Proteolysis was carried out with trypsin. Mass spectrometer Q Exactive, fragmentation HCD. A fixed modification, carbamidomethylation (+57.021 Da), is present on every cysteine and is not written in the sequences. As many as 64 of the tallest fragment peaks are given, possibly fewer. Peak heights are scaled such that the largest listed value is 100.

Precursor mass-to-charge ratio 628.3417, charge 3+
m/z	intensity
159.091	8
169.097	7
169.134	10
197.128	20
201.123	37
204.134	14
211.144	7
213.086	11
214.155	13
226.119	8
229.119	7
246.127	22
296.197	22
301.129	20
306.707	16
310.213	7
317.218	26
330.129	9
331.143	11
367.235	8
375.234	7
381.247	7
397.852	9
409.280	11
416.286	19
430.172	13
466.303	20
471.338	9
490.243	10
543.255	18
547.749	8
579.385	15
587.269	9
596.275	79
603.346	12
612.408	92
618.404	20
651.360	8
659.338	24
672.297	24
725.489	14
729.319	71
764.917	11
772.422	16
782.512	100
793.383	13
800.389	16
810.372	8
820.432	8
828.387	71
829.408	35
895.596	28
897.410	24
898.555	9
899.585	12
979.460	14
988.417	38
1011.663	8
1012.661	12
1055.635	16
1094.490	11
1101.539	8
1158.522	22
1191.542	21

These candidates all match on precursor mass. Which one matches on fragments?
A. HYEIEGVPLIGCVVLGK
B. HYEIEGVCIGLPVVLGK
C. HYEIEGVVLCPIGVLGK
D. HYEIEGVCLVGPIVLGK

Select B (HYEIEGVCIGLPVVLGK).

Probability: 99%
Assigned peaks:
204.13,y2
317.22,y3
416.29,y4
612.41,y6
306.71,y6 2+
725.49,y7
782.51,y8
895.60,y9
1055.64,y10
301.13,b2
430.17,b3
543.26,b4
672.30,b5
729.32,b6
828.39,b7
988.42,b8
1158.52,b10
810.37,b7-H2O
800.39,a7
169.13,internal PV-CO
197.13,internal PV
211.14,internal LP
296.20,internal PVV
310.21,internal LPV
331.14,internal CIG
367.24,internal GLPV
381.25,internal IGLP
409.28,internal LPVV
466.30,internal PVVLG